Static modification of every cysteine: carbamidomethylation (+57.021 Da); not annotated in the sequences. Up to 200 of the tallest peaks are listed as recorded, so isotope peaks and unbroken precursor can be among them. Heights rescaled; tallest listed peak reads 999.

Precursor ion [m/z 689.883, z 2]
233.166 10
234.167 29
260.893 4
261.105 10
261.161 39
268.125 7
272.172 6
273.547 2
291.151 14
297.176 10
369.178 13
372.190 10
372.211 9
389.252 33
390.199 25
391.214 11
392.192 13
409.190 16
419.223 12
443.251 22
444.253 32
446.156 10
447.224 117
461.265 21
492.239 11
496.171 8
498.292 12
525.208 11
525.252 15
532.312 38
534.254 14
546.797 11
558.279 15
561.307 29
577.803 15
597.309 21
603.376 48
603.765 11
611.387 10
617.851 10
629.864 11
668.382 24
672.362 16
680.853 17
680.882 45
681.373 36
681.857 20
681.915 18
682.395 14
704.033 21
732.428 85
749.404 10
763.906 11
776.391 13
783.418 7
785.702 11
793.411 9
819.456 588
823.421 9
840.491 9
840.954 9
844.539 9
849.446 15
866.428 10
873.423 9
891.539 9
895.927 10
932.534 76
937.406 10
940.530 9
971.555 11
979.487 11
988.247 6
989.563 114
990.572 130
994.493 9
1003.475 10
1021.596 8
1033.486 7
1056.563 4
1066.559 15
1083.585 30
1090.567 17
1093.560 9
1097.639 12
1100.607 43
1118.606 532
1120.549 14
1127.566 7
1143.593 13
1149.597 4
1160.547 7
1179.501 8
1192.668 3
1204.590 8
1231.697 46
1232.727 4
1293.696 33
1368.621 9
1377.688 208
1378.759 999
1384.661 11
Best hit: FIEGISEK(hib)TLR
Probability correct: 90%
Mods: hydroxyisobutyrylation on K8; Molecular formula: C62H103N15O20; Theoretical neutral mass: 1377.7504 Da; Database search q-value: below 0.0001; Source protein: RNA cytidine acetyltransferase (Nat10, Q8K224); Position in protein: 267-277; Observed mass: 1377.751 Da; Order not fixed by the main ion series: T9-R11
Fragment annotation: 389.252 is y3 | 603.376 is y4 | 732.428 is y5 | 819.456 is y6 | 932.534 is y7 | 989.563 is y8 | 1118.606 is y9 | 1231.697 is y10 | 261.161 is b2 | 390.199 is b3 | 447.224 is b4 | 776.391 is b7 | 971.555 is y8-H2O | 1100.607 is y9-H2O | 372.190 is b3-H2O | 233.166 is a2 | 680.882 is p-H2O++ | 681.373 is p-NH3++ | 1378.759 is p | 990.572 is y8 iso1

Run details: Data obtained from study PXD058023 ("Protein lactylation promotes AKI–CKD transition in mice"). The origin of the sample is Mus musculus. The sample: material: kidney. The sample was digested using trypsin. Instrument: timsTOF Pro. Peaks come from MaxQuant's processed lists, in which most multiply charged fragments are given as 1+.